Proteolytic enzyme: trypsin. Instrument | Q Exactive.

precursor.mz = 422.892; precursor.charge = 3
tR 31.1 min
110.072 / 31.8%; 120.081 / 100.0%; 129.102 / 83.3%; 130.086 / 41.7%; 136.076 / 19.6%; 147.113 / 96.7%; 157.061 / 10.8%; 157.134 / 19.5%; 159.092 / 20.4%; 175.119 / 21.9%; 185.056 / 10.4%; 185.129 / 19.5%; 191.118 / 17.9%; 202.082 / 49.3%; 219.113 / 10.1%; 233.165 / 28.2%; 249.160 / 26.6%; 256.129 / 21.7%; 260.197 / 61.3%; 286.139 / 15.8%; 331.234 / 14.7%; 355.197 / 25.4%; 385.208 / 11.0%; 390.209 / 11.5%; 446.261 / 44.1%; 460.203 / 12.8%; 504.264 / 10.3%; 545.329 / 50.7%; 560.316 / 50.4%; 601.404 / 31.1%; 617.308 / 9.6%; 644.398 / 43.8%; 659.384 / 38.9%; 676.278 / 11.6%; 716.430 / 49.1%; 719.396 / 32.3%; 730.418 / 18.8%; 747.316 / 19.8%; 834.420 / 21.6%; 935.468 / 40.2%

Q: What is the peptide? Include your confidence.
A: LFATDSKEDLK - confident

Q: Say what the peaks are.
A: 120.08 is imm F, 147.11 is y1, 129.10 is y1-H2O, 260.20 is y2, 130.09 is y1-NH3, 935.47 is y8, 719.40 is y6, 233.17 is a2, 834.42 is y7, 460.20 is int. DSKE, 504.26 is y4
Looks chimeric with: SNVVDAIK/2 at m/z 423.24, with 202.08 is b2, 331.23 is y3, 446.26 is y4, 545.33 is y5, 644.40 is y6